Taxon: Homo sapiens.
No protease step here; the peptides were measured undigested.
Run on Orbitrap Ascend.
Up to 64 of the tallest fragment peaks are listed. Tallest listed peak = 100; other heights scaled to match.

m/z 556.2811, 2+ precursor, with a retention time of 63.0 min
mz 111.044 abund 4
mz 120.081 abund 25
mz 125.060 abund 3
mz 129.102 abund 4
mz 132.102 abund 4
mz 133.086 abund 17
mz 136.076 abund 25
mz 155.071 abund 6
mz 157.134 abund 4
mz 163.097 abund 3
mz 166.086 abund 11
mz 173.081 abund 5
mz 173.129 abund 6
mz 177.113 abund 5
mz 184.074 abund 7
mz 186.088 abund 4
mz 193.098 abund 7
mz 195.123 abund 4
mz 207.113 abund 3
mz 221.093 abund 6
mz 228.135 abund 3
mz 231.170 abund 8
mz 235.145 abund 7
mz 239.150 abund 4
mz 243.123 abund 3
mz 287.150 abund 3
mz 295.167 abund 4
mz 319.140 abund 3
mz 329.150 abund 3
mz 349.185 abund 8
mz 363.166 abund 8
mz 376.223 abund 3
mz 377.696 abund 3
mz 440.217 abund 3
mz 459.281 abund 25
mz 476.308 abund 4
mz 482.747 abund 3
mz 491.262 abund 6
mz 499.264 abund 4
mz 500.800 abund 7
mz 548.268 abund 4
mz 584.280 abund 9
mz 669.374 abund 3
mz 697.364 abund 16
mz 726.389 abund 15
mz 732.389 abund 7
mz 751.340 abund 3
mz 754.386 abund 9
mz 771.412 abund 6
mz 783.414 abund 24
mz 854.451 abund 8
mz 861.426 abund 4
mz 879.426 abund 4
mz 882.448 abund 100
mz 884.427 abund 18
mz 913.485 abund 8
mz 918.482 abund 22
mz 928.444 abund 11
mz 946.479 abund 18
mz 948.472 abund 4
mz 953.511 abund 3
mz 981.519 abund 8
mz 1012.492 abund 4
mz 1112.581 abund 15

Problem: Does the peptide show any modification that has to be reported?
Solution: The answer is no.

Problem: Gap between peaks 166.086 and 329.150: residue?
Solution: A gap of 163.064 fits tyrosine (Y), residue mass 163.063.

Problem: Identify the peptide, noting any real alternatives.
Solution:
1. VQDRVQGYF [very high, 99%]

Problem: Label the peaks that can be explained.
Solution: 120.081 [immonium F]; 136.076 [immonium Y]; 166.086 [y1]; 228.135 [b2]; 329.150 [y2]; 499.264 [b4]; 726.389 [b6]; 783.414 [b7]; 884.427 [y7]; 918.482 [a8]; 946.479 [b8]; 1012.492 [y8]

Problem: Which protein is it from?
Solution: E3 ubiquitin-protein ligase RNF213 (RNF213, Q63HN8), residues 2924 to 2932.

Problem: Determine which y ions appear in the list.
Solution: y1, y2, y7 and y8.

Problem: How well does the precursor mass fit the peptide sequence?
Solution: Theoretical m/z 556.2802; mass error +1.7 ppm.

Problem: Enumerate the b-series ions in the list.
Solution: b2, b4, b6, b7 and b8.